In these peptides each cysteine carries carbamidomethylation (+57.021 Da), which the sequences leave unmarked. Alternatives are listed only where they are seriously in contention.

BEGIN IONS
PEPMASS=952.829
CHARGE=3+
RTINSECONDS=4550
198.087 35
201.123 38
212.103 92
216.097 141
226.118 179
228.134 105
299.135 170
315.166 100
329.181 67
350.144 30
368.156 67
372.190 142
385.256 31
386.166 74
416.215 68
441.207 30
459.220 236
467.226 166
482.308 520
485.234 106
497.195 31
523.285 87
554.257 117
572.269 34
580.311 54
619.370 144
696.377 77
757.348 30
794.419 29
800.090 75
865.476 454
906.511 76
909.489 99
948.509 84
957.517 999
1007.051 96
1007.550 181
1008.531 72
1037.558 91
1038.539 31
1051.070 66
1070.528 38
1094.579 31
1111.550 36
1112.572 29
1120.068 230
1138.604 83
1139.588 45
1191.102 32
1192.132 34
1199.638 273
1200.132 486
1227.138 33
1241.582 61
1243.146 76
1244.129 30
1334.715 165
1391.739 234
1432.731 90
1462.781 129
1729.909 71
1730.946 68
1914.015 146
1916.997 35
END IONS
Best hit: (+43.01)-TVQSPNSSVPSPGLAGPVTMTSVHPPIR
How sure: 99%
Next best: none in contention
Formula: C123H202N36O40S
Organism: Homo sapiens
Precursor neutral mass: 2855.465 Da
Residues the ladder does not order: T1-Q3, P5-S7, P10-S11, P12-L14, P17-V18, T21-V23, P26-R28
Matched peaks:
y3 385.26
y4 482.31
y5 619.37
y8 906.51
y9 1037.56
y10 1138.60
y12 1334.72
y13 1391.74
y13^2+ 696.38
y14 1462.78
y17^2+ 865.48
y19 1914.02
y19^2+ 957.52
y20^2+ 1007.05
y24^2+ 1199.64
y25^2+ 1243.15
b3 372.19
b4 459.22
b7 757.35
y19-H2O^2+ 948.51
b2-H2O 226.12
b4-H2O 441.21
internal QS-H2O 198.09
internal VT 201.12
internal PN 212.10
internal QS 216.10
internal VQ 228.13
internal SPN 299.14
internal VQS 315.17
internal SPNS 386.17
internal PNSSV 485.23
internal PSPGLA 523.29
y20^2+ iso1 1007.55
y24^2+ iso1 1200.13

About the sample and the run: The biological material was derived from Homo sapiens. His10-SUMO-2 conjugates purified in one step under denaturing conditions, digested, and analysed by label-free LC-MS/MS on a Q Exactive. Proteins were subjected to digestion with trypsin. How were the ions fragmented? By HCD.